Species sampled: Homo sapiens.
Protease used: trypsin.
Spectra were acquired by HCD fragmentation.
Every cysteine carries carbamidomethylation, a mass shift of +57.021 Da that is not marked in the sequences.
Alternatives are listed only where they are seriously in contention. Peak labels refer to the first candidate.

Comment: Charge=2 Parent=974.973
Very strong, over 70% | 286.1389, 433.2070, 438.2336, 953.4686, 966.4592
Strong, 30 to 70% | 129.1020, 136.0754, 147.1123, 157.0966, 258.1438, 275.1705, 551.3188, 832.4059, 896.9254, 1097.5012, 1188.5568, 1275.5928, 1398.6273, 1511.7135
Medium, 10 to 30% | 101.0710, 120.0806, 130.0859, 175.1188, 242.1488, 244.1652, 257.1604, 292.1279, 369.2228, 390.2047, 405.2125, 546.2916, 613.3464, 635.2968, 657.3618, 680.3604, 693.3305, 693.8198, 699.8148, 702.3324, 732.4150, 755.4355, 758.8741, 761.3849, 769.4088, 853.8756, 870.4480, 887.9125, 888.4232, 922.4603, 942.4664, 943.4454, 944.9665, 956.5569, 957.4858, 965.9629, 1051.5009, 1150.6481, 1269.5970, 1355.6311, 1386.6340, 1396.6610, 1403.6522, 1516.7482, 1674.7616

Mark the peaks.
y_1 +K (147.1123); y_2 +Q (275.1705); y_3 +Y (438.2336); y_4 +I (551.3188); y_5 +E (680.3604); y_7 +NQ (922.4603); y_8 +E (1051.5009); y_9 +H (1188.5568); y_10 +S (1275.5928); y_11 +Q (1403.6522); y_11^2+ (702.3324); y_12 +L (1516.7482); y_12^2+ (758.8741); y_13^2+ +F (832.4059); y_14^2+ +E (896.9254); b_1 +(carb)-I (157.0966); b_2 +E (286.1389); b_3 +F (433.2070); b_4 +L (546.2916); b_6 +QS (761.3849); b_10^2+ (635.2968); b_11 +E (1398.6273); b_11^2+ (699.8148); b_12 +I (1511.7135); b_13 +Y (1674.7616); y_1-NH3 (130.0859); y_2-H2O (257.1604); y_11-NH3 (1386.6340); y_11-H2O^2+ (693.3305); y_11-NH3^2+ (693.8198); y_14-H2O^2+ (887.9125); a_1 (129.1020); a_2 (258.1438); a_3 (405.2125); p-H2O^2+ (965.9629); p-NH3^2+ (966.4592); int(LQ) (242.1488); int(YQ) (292.1279); int(EFL) (390.2047); imm Q (101.0710); imm F (120.0806); imm Y (136.0754)

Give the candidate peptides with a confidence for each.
{"(carb)-IEFLQSHENQEIYQK": 0.99}

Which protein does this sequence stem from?
Importin subunit alpha-5 (KPNA1, P52294), residues 481 to 495; the same sequence is also encoded elsewhere (other genes: 2).

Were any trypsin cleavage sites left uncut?
It has none.

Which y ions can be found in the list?
y1, y2, y3, y4, y5, y7, y8, y9, y10, y11, y12, y13 and y14.

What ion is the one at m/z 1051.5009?
m/z 1051.5009 is assigned as y_8, that is, the last 8 residues (ENQEIYQK), charge 1+.